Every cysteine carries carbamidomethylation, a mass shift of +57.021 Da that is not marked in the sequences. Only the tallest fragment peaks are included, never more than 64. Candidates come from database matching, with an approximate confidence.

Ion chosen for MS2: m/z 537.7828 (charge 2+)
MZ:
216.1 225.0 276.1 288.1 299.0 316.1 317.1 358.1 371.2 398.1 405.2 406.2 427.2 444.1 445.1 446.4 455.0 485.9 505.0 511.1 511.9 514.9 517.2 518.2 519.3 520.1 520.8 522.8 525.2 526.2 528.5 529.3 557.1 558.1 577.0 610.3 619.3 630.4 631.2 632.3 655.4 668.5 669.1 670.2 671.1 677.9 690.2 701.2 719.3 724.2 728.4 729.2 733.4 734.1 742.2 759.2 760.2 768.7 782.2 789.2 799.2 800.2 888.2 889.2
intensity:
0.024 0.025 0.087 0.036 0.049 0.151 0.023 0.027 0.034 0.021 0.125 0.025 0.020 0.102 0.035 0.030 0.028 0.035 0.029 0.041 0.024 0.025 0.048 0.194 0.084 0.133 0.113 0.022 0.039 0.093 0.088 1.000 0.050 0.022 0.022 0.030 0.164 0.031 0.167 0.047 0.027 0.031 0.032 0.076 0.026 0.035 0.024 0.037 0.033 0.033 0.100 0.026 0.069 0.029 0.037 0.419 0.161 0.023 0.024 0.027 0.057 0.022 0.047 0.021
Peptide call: WEQLLETR
How sure: near certain, 99%
Monoisotopic mass: 1073.5506 Da; Precursor mass error: +0.5 ppm; Intensity explained: 43%; Bonds covered: 5 of 7; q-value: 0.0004; Source protein: SMP-30/Gluconolactonase/LRE-like region domain-containing protein (KP509_22G062100, A0A8T2S8X6); Measured neutral mass: 1073.551 Da; Order not shown by the fragments: W1-E2, T7-R8
Marked peaks: y2 = 276.1, a2 = 288.1, b2 = 316.1, y3 = 405.2, y3 isotope = 406.2, b3 = 444.1, b3 isotope = 445.1, y4 = 518.2, y4 isotope = 519.3, parent-H2O++ = 528.5, b4 = 557.1, b4 isotope = 558.1, y5 = 631.2, y5 isotope = 632.3, b5 = 670.2, b5 isotope = 671.1, y6-NH3 = 742.2, y6 = 759.2, y6 isotope = 760.2, b6-NH3 = 782.2, b6 = 799.2, b6 isotope = 800.2

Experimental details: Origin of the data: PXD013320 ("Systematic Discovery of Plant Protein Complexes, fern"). Biological source: Ceratopteris richardii. Native protein complexes of fern (Ceratopteris richardii) frond extract were separated by size exclusion chromatography to profile co-fractionating proteins. Runs are consecutive fractions of a single separation, with no treatment comparison. Conditions of this sample: run type: fraction series; material: frond extract; extract: native extract, size exclusion chromatography. Cleavage enzyme: trypsin. MS/MS acquired on Orbitrap Fusion. Fragment masses are of low resolution, good to about 0.5 m/z.